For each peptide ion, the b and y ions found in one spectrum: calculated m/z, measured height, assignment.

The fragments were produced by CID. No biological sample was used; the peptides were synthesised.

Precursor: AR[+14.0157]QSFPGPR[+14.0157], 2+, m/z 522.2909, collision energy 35
mz=189.13 int=18 y1
mz=220.63 int=5 y4(2+)
mz=242.16 int=14 b2
mz=286.19 int=40 y2
mz=294.17 int=3 y5(2+)
mz=302.66 int=4 b5(2+)
mz=343.21 int=8 y3
mz=351.19 int=2 b6(2+)
mz=370.22 int=12 b3
mz=379.70 int=3 b7(2+)
mz=401.71 int=7 y7(2+)
mz=428.23 int=6 b8(2+)
mz=440.26 int=78 y4
mz=457.25 int=17 b4
mz=486.77 int=9 y8(2+)
mz=587.33 int=32 y5
mz=604.32 int=100 b5
mz=674.36 int=56 y6
mz=701.37 int=7 b6
mz=758.39 int=76 b7
mz=802.42 int=90 y7
mz=855.45 int=34 b8

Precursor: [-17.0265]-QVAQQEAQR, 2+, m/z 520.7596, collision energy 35
mz=175.12 int=22 y1
mz=282.14 int=15 b3
mz=303.18 int=35 y2
mz=374.21 int=54 y3
mz=380.19 int=48 y6(2+)
mz=410.20 int=45 b4
mz=415.71 int=77 y7(2+)
mz=465.24 int=1 y8(2+)
mz=503.26 int=78 y4
mz=538.26 int=32 b5
mz=631.32 int=100 y5
mz=667.30 int=47 b6
mz=738.34 int=34 b7
mz=759.37 int=4 y6
mz=866.40 int=16 b8

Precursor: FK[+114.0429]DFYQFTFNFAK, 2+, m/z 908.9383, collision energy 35
mz=365.22 int=8 y3
mz=390.21 int=21 b2
mz=472.22 int=2 b6(2+)
mz=479.26 int=17 y4
mz=501.76 int=5 y8(2+)
mz=505.24 int=22 b3
mz=583.29 int=1 y9(2+)
mz=626.33 int=28 y5
mz=652.31 int=21 b4
mz=726.83 int=3 b10(2+)
mz=727.38 int=47 y6
mz=800.37 int=5 b11(2+)
mz=815.37 int=36 b5
mz=835.40 int=25 y12(2+)
mz=874.45 int=59 y7
mz=943.43 int=25 b6
mz=1002.50 int=42 y8
mz=1090.50 int=22 b7
mz=1165.57 int=49 y9
mz=1191.55 int=18 b8
mz=1312.64 int=42 y10
mz=1338.62 int=10 b9
mz=1427.66 int=100 y11
mz=1452.66 int=9 b10
mz=1599.73 int=10 b11
mz=1670.76 int=5 b12

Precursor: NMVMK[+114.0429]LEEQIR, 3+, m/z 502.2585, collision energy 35
mz=175.12 int=3 y1
mz=246.09 int=16 b2
mz=288.20 int=4 y2
mz=337.68 int=2 y5(2+)
mz=345.16 int=17 b3
mz=394.22 int=5 y6(2+)
mz=416.26 int=7 y3
mz=476.20 int=4 b4
mz=480.74 int=7 b7(2+)
mz=515.29 int=11 y7(2+)
mz=545.30 int=17 y4
mz=580.81 int=41 y8(2+)
mz=609.29 int=1 b9(2+)
mz=630.34 int=100 y9(2+)
mz=665.83 int=2 b10(2+)
mz=674.35 int=9 y5
mz=695.86 int=6 y10(2+)
mz=718.34 int=2 b5
mz=787.43 int=3 y6
mz=831.42 int=1 b6

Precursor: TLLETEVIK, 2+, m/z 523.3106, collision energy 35
mz=215.14 int=36 b2
mz=260.20 int=2 y2
mz=328.22 int=9 b3
mz=359.27 int=1 y3
mz=416.24 int=15 y7(2+)
mz=457.27 int=6 b4
mz=472.79 int=2 y8(2+)
mz=488.31 int=3 y4
mz=558.31 int=1 b5
mz=589.36 int=14 y5
mz=718.40 int=33 y6
mz=786.42 int=2 b7
mz=831.48 int=100 y7
mz=899.51 int=4 b8

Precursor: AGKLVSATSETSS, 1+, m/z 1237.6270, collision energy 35
mz=370.24 int=2 b4
mz=469.31 int=13 b5
mz=510.20 int=3 y5
mz=556.35 int=15 b6
mz=611.25 int=2 y6
mz=627.38 int=27 b7
mz=682.29 int=2 y7
mz=728.43 int=23 b8
mz=769.32 int=11 y8
mz=815.46 int=19 b9
mz=868.39 int=5 y9
mz=944.50 int=76 b10
mz=981.47 int=3 y10
mz=1045.55 int=81 b11
mz=1109.57 int=15 y11
mz=1132.58 int=100 b12
mz=1166.59 int=3 y12

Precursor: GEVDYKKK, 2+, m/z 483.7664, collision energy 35
mz=147.11 int=6 y1
mz=187.07 int=28 b2
mz=275.21 int=10 y2
mz=283.69 int=5 y4(2+)
mz=286.14 int=8 b3
mz=341.20 int=2 y5(2+)
mz=390.73 int=100 y6(2+)
mz=401.17 int=12 b4
mz=403.30 int=7 y3
mz=410.71 int=2 b7(2+)
mz=455.26 int=4 y7(2+)
mz=564.23 int=13 b5
mz=566.37 int=30 y4
mz=681.39 int=36 y5
mz=692.33 int=5 b6
mz=780.46 int=24 y6
mz=820.42 int=29 b7

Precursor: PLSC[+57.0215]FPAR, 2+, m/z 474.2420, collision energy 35
mz=175.12 int=2 y1
mz=211.14 int=16 b2
mz=298.18 int=6 b3
mz=343.21 int=12 y3
mz=369.17 int=1 y6(2+)
mz=425.72 int=2 y7(2+)
mz=458.21 int=4 b4
mz=490.28 int=11 y4
mz=605.28 int=3 b5
mz=650.31 int=13 y5
mz=737.34 int=100 y6
mz=773.37 int=1 b7
mz=850.42 int=11 y7